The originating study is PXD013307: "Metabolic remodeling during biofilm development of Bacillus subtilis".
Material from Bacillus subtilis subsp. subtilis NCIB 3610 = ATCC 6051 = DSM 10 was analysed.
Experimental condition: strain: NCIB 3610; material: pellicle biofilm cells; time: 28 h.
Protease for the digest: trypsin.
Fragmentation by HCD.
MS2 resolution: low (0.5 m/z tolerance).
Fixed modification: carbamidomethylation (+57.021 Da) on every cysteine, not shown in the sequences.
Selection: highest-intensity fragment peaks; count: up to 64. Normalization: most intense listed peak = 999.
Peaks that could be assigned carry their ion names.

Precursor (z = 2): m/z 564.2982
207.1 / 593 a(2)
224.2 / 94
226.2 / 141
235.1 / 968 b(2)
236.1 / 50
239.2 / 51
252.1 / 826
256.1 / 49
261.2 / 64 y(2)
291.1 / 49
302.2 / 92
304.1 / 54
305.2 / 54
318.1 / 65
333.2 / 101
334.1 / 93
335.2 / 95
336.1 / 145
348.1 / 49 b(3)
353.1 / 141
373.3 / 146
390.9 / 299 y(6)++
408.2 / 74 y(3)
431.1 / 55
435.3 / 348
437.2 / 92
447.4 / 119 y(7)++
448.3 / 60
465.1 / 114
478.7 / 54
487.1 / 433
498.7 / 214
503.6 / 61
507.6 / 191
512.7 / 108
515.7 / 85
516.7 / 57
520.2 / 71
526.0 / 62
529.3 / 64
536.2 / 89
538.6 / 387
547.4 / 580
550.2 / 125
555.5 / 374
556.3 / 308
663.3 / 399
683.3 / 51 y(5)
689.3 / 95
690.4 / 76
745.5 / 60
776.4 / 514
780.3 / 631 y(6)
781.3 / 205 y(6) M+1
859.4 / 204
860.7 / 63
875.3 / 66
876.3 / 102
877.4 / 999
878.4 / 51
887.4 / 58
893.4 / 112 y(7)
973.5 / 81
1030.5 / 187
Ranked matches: {"AYLPQFFNK": "very strong"}
Error: +0.6 ppm | Intensity explained: 26% | Cleavages seen: 5 of 8 | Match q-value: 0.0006 | Source protein: Probable 6-phospho-beta-glucosidase (licH, P46320) | Taxon: Bacillus subtilis | Observed mass: 1126.582 Da | Order not shown by the fragments: A1-Y2, Q5-F6, N8-K9